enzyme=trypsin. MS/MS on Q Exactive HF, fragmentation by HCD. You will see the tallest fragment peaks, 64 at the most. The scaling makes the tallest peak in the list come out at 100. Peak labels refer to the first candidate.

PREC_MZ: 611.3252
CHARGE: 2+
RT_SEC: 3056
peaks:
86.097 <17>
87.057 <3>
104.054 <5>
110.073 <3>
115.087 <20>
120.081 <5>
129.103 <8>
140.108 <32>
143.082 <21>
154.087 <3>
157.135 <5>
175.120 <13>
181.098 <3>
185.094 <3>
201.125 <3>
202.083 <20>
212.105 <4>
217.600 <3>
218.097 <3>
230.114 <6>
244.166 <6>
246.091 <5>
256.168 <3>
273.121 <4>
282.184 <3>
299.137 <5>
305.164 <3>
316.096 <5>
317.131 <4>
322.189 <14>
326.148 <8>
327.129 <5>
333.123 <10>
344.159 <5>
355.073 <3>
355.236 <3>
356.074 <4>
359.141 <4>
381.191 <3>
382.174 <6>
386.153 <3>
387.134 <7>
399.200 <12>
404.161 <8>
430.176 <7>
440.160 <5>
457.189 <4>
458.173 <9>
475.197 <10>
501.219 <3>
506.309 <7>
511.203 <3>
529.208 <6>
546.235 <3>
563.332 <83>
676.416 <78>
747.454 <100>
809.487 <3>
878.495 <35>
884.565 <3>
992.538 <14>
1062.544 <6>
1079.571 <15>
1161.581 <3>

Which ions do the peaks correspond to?
175.120 → y1
322.189 → y2
506.309 → y3
563.332 → y4
676.416 → y5
747.454 → y6
878.495 → y7
992.538 → y8
1079.571 → y9
143.082 → b2
230.114 → b3
344.159 → b4
475.197 → b5
546.235 → b6
305.164 → y2-NH3
1062.544 → y9-NH3
212.105 → b3-H2O
326.148 → b4-H2O
327.129 → b4-NH3
457.189 → b5-H2O
458.173 → b5-NH3
529.208 → b6-NH3
115.087 → a2
202.083 → int SN
218.097 → int NM-CO
246.091 → int NM
273.121 → int ASN
317.131 → int NMA
333.123 → int SNM
355.236 → int LGK[Propionyl]
404.161 → int ASNM
86.097 → imm L/I
87.057 → imm N
104.054 → imm M
120.081 → imm F

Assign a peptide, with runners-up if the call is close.
AASNMALGK[Propionyl]FR
Assignment confidence: fairly high, 90%
Alternatives: none found

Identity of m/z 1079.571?
mz=1079.571; ion=y9; description=the last 9 residues (SNMALGKFR), charge 1+

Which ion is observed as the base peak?
The ion y6 gives the peak at m/z 747.454; it corresponds to the last 6 residues (ALGKFR), charge 1+.